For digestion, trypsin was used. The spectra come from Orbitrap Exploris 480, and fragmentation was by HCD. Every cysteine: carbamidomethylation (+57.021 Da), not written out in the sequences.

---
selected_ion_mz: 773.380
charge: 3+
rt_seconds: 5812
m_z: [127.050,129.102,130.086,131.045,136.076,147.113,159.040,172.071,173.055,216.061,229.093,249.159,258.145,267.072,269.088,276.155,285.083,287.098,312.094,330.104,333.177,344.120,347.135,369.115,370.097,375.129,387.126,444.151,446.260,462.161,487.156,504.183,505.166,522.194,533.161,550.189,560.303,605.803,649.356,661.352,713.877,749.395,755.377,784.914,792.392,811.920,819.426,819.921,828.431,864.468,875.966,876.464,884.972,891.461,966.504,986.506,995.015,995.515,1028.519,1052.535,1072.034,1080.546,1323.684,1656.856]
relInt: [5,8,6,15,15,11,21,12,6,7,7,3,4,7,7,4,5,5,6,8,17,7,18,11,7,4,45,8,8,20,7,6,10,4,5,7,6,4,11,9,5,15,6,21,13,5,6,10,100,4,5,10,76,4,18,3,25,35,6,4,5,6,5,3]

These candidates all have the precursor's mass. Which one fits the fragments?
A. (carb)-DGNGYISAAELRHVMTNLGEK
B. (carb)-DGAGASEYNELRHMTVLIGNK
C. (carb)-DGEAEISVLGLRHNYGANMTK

Choose A, (carb)-DGNGYISAAELRHVMTNLGEK. Match counts for b and y ions: 23 for A, 6 for B and 4 for C.

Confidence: 0.85
Peak annotations:
- 129.102: y1-H2O
- 130.086: y1-NH3
- 131.045: a1
- 136.076: Imm-Y
- 147.113: y1
- 159.040: b1
- 172.071: int(GN)
- 216.061: b2
- 229.093: int(GNG)
- 258.145: y2-H2O
- 276.155: y2
- 312.094: b3-H2O
- 330.104: b3
- 333.177: y3
- 369.115: b4-H2O
- 370.097: b4-NH3
- 387.126: b4
- 446.260: y4
- 522.194: a5
- 533.161: b5-NH3
- 550.189: b5
- 560.303: y5
- 649.356: y11++
- 661.352: y6
- 713.877: y12++
- 749.395: y13++
- 784.914: y14++
- 792.392: y7
- 819.426: y15-H2O++
- 819.921: y15-NH3++
- 828.431: y15++
- 875.966: y16-H2O++
- 876.464: y16-NH3++
- 884.972: y16++
- 891.461: y8
- 966.504: y17++
- 986.506: y18-NH3++
- 995.015: y18++
- 995.515: y18++ M+1
- 1028.519: y9
- 1072.034: y20-NH3++
- 1080.546: y20++